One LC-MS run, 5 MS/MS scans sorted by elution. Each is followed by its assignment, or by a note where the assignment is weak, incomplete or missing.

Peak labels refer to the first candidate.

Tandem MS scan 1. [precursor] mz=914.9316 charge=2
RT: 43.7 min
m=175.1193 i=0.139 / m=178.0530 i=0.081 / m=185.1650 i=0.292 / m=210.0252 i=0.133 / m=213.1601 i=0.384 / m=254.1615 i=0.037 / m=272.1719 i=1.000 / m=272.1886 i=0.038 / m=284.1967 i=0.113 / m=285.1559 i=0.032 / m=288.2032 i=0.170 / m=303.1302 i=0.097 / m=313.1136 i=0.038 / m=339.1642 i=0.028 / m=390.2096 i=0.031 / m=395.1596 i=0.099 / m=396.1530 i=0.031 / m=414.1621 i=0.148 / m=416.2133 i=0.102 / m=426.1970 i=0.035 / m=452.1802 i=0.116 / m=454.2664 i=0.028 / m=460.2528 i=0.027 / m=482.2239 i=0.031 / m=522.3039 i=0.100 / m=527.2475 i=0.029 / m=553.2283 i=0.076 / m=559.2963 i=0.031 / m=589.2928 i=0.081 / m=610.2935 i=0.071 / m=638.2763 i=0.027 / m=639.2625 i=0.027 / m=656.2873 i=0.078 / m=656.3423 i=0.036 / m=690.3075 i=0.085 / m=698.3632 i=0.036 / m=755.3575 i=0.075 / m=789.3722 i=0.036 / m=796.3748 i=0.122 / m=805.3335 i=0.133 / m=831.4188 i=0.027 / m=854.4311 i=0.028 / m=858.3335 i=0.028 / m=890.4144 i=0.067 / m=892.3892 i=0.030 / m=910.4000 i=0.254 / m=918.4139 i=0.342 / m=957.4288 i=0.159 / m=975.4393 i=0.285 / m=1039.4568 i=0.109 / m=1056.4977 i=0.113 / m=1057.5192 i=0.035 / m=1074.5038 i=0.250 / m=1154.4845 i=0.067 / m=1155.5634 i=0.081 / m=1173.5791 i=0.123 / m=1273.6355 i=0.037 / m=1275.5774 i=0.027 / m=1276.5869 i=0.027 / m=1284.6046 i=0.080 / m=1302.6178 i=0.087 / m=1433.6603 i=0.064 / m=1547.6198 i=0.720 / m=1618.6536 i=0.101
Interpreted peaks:
* 175.1193 = y1
* 272.1719 = y2
* 690.3075 = y6
* 957.4288 = y9
* 1056.4977 = y10
* 1155.5634 = y11
* 1284.6046 = y12
* 254.1615 = y2-H2O
* 414.1621 = b4-H2O
* 527.2475 = b5-H2O
* 656.2873 = b6-H2O
* 755.3575 = b7-H2O
* 854.4311 = b8-H2O
Peptide call: TDSQLEVVGIN(-nh3)DTSDPR
How sure: 0.40
Measured neutral mass: 1827.849 Da

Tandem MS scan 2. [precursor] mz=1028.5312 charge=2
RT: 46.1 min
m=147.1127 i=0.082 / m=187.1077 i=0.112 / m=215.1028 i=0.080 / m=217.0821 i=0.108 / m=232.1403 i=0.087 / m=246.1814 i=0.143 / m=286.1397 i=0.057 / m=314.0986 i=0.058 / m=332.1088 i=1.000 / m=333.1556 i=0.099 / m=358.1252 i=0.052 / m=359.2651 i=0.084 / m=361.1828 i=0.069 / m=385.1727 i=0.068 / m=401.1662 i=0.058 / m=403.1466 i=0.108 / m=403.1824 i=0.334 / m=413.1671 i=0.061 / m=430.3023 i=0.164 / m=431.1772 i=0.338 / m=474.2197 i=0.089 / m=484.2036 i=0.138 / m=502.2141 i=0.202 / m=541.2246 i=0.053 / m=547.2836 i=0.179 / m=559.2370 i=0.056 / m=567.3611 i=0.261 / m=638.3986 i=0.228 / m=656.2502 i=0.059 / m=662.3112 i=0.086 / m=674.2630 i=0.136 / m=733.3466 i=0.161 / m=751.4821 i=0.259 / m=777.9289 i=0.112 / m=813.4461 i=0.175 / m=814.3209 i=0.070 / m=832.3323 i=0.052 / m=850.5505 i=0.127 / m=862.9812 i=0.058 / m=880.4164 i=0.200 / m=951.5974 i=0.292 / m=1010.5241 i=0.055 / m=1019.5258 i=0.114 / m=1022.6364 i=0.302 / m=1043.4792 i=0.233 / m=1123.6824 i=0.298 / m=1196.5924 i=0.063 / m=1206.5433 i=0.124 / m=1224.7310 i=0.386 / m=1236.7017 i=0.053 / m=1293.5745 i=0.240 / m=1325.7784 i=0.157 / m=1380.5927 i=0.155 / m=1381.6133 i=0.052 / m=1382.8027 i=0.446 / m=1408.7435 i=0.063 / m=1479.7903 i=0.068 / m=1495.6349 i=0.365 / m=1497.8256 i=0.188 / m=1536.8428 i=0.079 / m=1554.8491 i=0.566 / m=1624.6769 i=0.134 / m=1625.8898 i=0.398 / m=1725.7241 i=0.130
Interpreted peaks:
* 147.1127 = y1
* 246.1814 = y2
* 359.2651 = y3
* 430.3023 = y4
* 567.3611 = y5
* 638.3986 = y6
* 751.4821 = y7
* 850.5505 = y8
* 951.5974 = y9
* 1022.6364 = y10
* 1123.6824 = y11
* 1224.7310 = y12
* 1325.7784 = y13
* 1382.8027 = y14
* 1497.8256 = y15
* 1554.8491 = y16
* 777.9289 = y16++
* 1625.8898 = y17
* 813.4461 = y17++
* 862.9812 = y18++
* 217.0821 = b2
* 332.1088 = b3
* 431.1772 = b4
* 502.2141 = b5
* 559.2370 = b6
* 674.2630 = b7
* 832.3323 = b9
* 1536.8428 = y16-H2O
* 314.0986 = b3-H2O
* 413.1671 = b4-H2O
* 484.2036 = b5-H2O
* 541.2246 = b6-H2O
* 656.2502 = b7-H2O
* 814.3209 = b9-H2O
* 403.1824 = a4
* 474.2197 = a5
* 1019.5258 = parent-H2O++
* 187.1077 = DV-CO internal
* 215.1028 = DV internal
* 286.1397 = DVA internal
* 401.1662 = N(deam)DVA internal
Peptide call: TN(deam)DVAGDGTTTATVLAHAIVK
How sure: 0.98
Mods: deamidation on N2 | Matched intensity: 74% | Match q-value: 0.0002 | Species: Synechocystis sp. | Measured neutral mass: 2055.048 Da

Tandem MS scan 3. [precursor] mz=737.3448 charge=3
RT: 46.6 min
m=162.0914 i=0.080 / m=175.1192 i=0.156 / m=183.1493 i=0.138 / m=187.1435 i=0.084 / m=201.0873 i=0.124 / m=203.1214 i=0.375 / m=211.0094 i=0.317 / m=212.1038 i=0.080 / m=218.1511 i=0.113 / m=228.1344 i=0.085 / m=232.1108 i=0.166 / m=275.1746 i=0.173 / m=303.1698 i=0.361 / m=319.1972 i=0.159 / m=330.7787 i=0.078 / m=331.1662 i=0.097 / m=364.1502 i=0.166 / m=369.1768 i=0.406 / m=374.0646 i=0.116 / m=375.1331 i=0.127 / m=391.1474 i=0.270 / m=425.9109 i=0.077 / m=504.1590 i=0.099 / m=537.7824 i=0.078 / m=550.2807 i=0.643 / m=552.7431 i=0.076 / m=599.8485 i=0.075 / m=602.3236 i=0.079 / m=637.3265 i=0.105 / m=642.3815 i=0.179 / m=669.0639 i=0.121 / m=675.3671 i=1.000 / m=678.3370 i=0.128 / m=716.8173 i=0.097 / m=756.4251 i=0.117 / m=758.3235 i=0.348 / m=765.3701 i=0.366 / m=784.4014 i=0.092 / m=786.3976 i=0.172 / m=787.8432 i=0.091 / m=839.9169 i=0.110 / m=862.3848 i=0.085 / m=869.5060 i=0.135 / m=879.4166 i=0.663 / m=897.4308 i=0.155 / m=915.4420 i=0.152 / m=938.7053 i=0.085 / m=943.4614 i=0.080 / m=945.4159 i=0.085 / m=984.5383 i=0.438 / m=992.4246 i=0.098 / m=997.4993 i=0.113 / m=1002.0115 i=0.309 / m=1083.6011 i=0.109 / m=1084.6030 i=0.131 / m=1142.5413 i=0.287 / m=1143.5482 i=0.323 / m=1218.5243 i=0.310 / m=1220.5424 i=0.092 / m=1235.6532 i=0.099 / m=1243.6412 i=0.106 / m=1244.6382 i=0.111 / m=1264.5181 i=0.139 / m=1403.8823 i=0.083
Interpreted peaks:
* 175.1192 = y1
* 550.2807 = y4
* 678.3370 = y5
* 765.3701 = y6
* 879.4166 = y7
* 369.1768 = b4
* 552.7431 = b10++
* 1218.5243 = b11
* 862.3848 = y7-NH3
* 758.3235 = b14-NH3++
* 364.1502 = DFT internal
Peptide call: (+26)-GGLDFTKDDENINSQPFMR
How sure: 0.30
Measured neutral mass: 2209.013 Da

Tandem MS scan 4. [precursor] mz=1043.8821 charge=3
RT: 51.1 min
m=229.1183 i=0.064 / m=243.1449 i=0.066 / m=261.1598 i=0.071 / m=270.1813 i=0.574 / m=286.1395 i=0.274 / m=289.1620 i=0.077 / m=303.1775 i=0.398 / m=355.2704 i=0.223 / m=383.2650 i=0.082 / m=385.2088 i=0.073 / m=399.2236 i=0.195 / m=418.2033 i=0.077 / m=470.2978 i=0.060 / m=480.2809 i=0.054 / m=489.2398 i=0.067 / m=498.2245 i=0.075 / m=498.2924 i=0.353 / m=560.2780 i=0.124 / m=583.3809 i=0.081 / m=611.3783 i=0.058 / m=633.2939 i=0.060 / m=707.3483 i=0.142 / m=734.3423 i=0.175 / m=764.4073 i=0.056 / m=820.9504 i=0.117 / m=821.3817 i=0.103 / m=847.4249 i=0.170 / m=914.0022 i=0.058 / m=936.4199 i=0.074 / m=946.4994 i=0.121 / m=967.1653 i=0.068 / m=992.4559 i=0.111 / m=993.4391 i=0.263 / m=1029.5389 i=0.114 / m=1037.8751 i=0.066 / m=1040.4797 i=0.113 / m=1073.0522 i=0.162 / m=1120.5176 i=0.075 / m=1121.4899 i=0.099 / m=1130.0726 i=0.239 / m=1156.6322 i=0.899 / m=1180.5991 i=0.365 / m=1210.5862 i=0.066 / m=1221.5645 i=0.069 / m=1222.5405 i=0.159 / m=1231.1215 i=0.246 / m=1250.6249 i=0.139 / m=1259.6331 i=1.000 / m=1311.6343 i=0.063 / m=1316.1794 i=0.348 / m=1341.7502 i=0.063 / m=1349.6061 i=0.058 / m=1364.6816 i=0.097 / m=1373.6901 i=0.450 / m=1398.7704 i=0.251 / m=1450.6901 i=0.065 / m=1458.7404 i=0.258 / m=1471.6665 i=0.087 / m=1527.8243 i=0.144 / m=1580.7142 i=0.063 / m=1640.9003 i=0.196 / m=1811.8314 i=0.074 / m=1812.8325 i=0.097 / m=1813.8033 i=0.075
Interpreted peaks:
* 289.1620 = y3
* 418.2033 = y4
* 633.2939 = y6
* 734.3423 = y7
* 847.4249 = y8
* 946.4994 = y9
* 1156.6322 = y11
* 1341.7502 = y13
* 1398.7704 = y14
* 1527.8243 = y15
* 764.4073 = y15++
* 1640.9003 = y16
* 820.9504 = y16++
* 914.0022 = y18++
* 1029.5389 = y20++
* 1073.0522 = y21++
* 1130.0726 = y22++
* 1180.5991 = y23++
* 1231.1215 = y24++
* 1259.6331 = y25++
* 1316.1794 = y26++
* 1373.6901 = y27++
* 1458.7404 = y29++
* 270.1813 = b3
* 383.2650 = b4
* 498.2924 = b5
* 611.3783 = b6
* 1250.6249 = y25-H2O++
* 1364.6816 = y27-H2O++
* 480.2809 = b5-H2O
* 355.2704 = a4
* 470.2978 = a5
* 583.3809 = a6
* 1037.8751 = parent-NH3+++
* 229.1183 = ID internal
* 243.1449 = GGK internal
* 286.1395 = GID internal
* 399.2236 = IGID internal
Peptide call: VIGIDLGTTNSC(cam)ASVLEGGKPIVITNTEGGR as its M+1 isotope
How sure: 0.99
Mods: carbamidomethylation on C12 | Matched intensity: 75% | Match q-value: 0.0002 | Species: Synechocystis sp. | Measured neutral mass: 3128.624 Da (M+1 peak)

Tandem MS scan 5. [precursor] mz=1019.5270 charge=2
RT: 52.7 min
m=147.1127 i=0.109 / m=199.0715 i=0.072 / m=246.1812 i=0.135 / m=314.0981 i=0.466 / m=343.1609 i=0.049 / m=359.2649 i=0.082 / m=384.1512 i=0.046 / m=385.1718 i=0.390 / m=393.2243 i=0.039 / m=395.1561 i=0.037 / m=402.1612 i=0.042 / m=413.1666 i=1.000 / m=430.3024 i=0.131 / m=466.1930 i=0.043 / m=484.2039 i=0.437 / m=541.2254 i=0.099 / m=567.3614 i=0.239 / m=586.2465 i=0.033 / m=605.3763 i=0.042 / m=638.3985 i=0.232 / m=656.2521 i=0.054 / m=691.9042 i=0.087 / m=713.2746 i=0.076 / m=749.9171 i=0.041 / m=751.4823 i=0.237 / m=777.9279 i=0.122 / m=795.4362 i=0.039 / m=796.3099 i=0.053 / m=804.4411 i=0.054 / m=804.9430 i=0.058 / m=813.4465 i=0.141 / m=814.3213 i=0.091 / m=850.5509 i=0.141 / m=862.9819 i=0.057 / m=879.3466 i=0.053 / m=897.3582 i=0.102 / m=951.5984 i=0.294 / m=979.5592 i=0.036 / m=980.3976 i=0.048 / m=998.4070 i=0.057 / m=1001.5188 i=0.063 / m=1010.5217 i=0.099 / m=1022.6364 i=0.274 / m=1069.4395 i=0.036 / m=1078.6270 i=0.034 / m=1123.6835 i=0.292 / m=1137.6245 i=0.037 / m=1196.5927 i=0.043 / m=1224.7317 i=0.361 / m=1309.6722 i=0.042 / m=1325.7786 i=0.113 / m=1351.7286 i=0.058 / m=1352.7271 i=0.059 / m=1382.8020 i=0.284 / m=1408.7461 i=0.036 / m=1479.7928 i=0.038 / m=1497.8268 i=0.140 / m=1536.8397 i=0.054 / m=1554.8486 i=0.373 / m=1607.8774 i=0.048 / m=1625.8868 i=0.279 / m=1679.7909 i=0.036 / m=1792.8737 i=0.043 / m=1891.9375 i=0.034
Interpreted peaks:
* 147.1127 = y1
* 246.1812 = y2
* 359.2649 = y3
* 430.3024 = y4
* 567.3614 = y5
* 638.3985 = y6
* 751.4823 = y7
* 850.5509 = y8
* 951.5984 = y9
* 1022.6364 = y10
* 1123.6835 = y11
* 1224.7317 = y12
* 1325.7786 = y13
* 1382.8020 = y14
* 691.9042 = y14++
* 1497.8268 = y15
* 1554.8486 = y16
* 777.9279 = y16++
* 1625.8868 = y17
* 813.4465 = y17++
* 862.9819 = y18++
* 199.0715 = b2
* 314.0981 = b3
* 413.1666 = b4
* 484.2039 = b5
* 541.2254 = b6
* 656.2521 = b7
* 713.2746 = b8
* 814.3213 = b9
* 1679.7909 = b18
* 1792.8737 = b19
* 1891.9375 = b20
* 1536.8397 = y16-H2O
* 1607.8774 = y17-H2O
* 804.4411 = y17-H2O++
* 395.1561 = b4-H2O
* 466.1930 = b5-H2O
* 796.3099 = b9-H2O
* 897.3582 = b10-H2O
* 998.4070 = b11-H2O
* 1069.4395 = b12-H2O
* 385.1718 = a4
* 1010.5217 = parent-H2O++
* 343.1609 = DVAG internal
* 393.2243 = LAHA internal
* 804.9430 = y17-H2O++ 13C
Peptide call: TN(-nh3)DVAGDGTTTATVLAHAIVK
How sure: 0.75
Measured neutral mass: 2037.039 Da

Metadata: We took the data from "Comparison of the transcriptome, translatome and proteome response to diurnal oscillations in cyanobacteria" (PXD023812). Sample from Synechocystis sp. PCC 6803 substr. GT-I. Experimental condition: strain: PCC 6803 substrain GT-I; material: cells; medium: BG-11; setting: turbidostat photobioreactor, artificial day-night light regime, 7% CO2. Protease for the digest: trypsin. Spectra were acquired by HCD fragmentation; the instrument was Q Exactive HF.